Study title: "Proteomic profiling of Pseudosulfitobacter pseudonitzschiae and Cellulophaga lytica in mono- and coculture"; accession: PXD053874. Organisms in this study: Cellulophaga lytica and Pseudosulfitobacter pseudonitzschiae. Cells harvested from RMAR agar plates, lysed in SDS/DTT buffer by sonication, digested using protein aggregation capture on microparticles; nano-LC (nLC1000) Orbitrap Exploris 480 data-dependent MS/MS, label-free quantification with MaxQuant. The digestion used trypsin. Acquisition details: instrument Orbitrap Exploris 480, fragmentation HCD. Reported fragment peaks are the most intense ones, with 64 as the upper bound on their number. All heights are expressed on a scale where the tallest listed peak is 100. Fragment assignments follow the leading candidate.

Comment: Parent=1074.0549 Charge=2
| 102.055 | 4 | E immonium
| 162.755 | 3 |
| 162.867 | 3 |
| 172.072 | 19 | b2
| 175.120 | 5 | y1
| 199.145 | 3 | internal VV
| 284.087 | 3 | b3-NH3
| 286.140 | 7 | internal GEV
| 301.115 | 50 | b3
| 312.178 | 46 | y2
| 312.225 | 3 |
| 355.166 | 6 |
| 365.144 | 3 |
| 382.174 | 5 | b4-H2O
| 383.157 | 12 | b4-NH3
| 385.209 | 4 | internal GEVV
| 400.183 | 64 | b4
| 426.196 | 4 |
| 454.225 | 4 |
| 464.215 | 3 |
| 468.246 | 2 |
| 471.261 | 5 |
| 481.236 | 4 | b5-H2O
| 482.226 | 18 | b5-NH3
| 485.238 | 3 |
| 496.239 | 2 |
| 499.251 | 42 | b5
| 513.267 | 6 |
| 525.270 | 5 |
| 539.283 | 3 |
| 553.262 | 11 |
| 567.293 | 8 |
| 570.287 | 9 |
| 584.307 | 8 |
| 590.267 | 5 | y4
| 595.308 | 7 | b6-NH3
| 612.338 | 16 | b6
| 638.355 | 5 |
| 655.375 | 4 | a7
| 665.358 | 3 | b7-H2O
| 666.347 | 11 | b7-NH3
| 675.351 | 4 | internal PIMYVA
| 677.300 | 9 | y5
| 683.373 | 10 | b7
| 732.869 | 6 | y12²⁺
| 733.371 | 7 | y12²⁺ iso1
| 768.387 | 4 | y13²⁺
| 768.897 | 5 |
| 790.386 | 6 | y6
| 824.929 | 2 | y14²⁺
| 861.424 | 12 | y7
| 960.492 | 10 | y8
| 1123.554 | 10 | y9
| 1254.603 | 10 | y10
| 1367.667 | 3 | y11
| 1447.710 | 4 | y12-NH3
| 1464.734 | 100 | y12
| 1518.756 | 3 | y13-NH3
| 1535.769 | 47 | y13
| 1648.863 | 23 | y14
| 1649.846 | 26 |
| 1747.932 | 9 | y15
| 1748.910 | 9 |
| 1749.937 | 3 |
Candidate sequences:
- NGEVVIAPIMYVALSYDHR (0.99)
Modifications: none
Share of listed intensity explained: 81%
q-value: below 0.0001
Protein match: Dihydrolipoyllysine-residue succinyltransferase component of 2-oxoglutarate dehydrogenase complex (Celly_1821, F0RC10)
Position in protein: 352-370
Organism: Cellulophaga lytica
Measured neutral mass: 2146.095 Da
Order taken from the database: N1-G2, Y16-D17